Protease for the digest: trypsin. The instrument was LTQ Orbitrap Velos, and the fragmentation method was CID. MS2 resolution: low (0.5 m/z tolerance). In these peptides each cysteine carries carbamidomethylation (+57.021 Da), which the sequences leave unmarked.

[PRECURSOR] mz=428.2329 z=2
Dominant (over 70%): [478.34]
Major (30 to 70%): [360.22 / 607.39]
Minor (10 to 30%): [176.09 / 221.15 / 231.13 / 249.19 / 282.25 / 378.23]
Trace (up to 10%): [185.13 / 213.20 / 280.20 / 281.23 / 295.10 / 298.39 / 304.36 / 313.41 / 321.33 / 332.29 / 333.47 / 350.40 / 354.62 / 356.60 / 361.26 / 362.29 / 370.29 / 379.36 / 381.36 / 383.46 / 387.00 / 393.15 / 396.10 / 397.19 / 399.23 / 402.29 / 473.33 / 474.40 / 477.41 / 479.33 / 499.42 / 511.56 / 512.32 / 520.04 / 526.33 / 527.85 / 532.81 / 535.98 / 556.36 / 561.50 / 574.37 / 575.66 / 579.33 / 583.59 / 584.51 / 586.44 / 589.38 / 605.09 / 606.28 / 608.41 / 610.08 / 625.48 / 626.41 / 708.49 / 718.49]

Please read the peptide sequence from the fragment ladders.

Since the precursor at m/z 428.2329 has charge 2+, its neutral mass is 854.451 Da.

We read the y series from the C-terminus, starting from water plus a proton (19.018):
y? 185.13: +166.11 = an open gap
y? 282.25: +97.12 = P
y? 381.36: +99.11 = V
y? 478.34: +96.98 = P
y? 607.39: +129.05 = E
y? 708.49: +101.10 = T
How far from the last y ion to MH+? 146.97 = F

b series (read from the N-terminus; start 1.007, a proton):
b2 249.19: +248.18 = a gap, perhaps F + T, or M(+15.99) + T
b3 378.23: +129.04 = E
b5 574.37: +196.14 = a gap, perhaps P + V
The last b ion falls 263.08 short of MH+ minus water, which corresponds to an open gap

Putting the steps together: FTEPVP[166.11]. This is not a full sequence.

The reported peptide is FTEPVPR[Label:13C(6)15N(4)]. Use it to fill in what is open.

Gap 166.11 -> R[Label:13C(6)15N(4)] (166.109)
Calculated mass 854.453 Da; observed 854.451 Da.

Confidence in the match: almost certain
Explained peaks:
| m/z | ion |
|---|---|
| 185.13 | y(1) |
| 282.25 | y(2) |
| 381.36 | y(3) |
| 478.34 | y(4) |
| 607.39 | y(5) |
| 708.49 | y(6) |
| 249.19 | b(2) |
| 378.23 | b(3) |
| 574.37 | b(5) |
| 589.38 | y(5)-H2O |
| 231.13 | b(2)-H2O |
| 360.22 | b(3)-H2O |
| 556.36 | b(5)-H2O |
| 221.15 | a(2) |
| 361.26 | b(3)-H2O M+1 |
| 379.36 | b(3) M+1 |
| 479.33 | y(4) M+1 |
| 608.41 | y(5) M+1 |